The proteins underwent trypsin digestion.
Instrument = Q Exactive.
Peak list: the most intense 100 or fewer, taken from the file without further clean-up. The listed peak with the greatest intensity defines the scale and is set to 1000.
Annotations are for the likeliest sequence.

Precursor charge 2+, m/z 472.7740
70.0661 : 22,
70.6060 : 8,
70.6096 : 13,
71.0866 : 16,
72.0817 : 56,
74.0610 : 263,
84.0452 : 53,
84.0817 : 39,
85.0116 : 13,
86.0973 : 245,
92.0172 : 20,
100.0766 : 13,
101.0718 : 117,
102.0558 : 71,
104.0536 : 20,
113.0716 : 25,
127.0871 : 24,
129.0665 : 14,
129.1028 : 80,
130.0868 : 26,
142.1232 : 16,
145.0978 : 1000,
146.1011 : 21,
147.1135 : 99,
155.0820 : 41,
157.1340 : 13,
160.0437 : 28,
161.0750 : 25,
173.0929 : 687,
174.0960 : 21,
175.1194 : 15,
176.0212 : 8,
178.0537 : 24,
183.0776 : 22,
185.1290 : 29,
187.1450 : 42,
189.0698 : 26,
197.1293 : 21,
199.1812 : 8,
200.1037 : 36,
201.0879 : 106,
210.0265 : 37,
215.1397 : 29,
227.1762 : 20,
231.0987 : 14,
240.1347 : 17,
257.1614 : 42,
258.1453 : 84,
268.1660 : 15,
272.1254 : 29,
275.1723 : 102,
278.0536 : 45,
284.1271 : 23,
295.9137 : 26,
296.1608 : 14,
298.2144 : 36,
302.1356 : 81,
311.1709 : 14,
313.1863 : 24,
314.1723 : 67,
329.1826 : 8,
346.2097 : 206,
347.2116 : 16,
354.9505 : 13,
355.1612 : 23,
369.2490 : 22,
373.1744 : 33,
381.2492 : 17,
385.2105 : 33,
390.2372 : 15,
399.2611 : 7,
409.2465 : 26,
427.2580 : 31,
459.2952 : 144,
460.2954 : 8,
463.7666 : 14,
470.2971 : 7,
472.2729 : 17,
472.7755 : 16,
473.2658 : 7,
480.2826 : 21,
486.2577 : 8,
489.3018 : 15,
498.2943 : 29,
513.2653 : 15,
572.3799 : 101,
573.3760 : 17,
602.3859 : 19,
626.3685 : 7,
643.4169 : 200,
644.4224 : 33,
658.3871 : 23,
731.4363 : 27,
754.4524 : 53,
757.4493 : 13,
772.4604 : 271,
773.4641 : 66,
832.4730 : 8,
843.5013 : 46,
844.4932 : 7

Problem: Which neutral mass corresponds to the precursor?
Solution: Neutral mass: 943.533 Da; formula: (m/z − 1.00728) × 2.

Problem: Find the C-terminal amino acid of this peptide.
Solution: The residue is lysine (K).

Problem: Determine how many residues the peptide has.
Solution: A total of 9 residues.

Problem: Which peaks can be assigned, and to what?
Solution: 147.1135 [y1], 275.1723 [y2], 346.2097 [y3], 459.2952 [y4], 572.3799 [y5], 643.4169 [y6], 772.4604 [y7], 843.5013 [y8], 173.0929 [b2], 302.1356 [b3], 373.1744 [b4], 486.2577 [b5], 129.1028 [y1-H2O], 130.0868 [y1-NH3], 257.1614 [y2-H2O], 258.1453 [y2-NH3], 329.1826 [y3-NH3], 754.4524 [y7-H2O], 155.0820 [b2-H2O], 284.1271 [b3-H2O], 355.1612 [b4-H2O], 74.0610 [a1], 145.0978 [a2], 463.7666 [p-H2O 2+], 472.7755 [p 2+], 157.1340 [internal-AL-CO], 183.0776 [internal-AE-H2O], 185.1290 [internal-AL], 199.1812 [internal-LL-CO], 200.1037 [internal-AQ], 201.0879 [internal-AE], 227.1762 [internal-LL], 272.1254 [internal-AEA], 296.1608 [internal-EAL-H2O], 298.2144 [internal-ALL], 313.1863 [internal-LAQ], 314.1723 [internal-EAL], 369.2490 [internal-ALLA], 385.2105 [internal-AEAL], 427.2580 [internal-EALL], 84.0452 [imm E-H2O], 84.0817 [imm K-NH3], 86.0973 [imm L/I], 101.0718 [imm Q], 102.0558 [imm E], 146.1011 [a2 M+1], 174.0960 [b2 M+1], 347.2116 [y3 M+1], 460.2954 [y4 M+1], 644.4224 [y6 M+1], 773.4641 [y7 M+1]

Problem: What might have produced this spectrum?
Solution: TAEALLAQK
Chance of being right: 0.99

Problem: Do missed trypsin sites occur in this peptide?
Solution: Missed cleavages: none.

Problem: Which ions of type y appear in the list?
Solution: y1, y2, y3, y4, y5, y6, y7 and y8.